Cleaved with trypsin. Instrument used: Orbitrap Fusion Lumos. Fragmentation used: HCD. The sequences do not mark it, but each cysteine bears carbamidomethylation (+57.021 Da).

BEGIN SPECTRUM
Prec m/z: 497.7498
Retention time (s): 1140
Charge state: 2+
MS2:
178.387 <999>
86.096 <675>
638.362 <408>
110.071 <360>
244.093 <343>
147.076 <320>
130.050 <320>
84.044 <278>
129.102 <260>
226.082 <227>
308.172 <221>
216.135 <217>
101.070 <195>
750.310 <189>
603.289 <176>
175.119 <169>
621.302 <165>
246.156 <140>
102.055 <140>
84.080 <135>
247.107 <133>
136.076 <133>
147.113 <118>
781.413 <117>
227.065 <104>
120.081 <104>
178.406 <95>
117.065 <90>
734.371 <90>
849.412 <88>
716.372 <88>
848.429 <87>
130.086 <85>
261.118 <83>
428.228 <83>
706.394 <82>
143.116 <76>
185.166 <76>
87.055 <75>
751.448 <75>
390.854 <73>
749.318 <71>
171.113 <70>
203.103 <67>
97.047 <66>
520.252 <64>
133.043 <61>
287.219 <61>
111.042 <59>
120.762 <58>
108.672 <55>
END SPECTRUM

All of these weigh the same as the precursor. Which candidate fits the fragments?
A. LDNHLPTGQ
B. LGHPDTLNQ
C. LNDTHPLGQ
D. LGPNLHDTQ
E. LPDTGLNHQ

Choose B, LGHPDTLNQ. Matching the b and y ions to the spectrum gives 2 for A, 8 for B, 2 for C, 3 for D and 2 for E.

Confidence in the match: 99%
Labelled peaks: 147.08 y1, 261.12 y2, 171.11 b2, 308.17 b3, 520.25 b5, 621.30 b6, 734.37 b7, 848.43 b8, 130.05 y1-NH3, 244.09 y2-NH3, 603.29 b6-H2O, 716.37 b7-H2O, 143.12 a2, 84.04 immonium Q-NH3, 86.10 immonium L/I, 87.06 immonium N, 101.07 immonium Q, 110.07 immonium H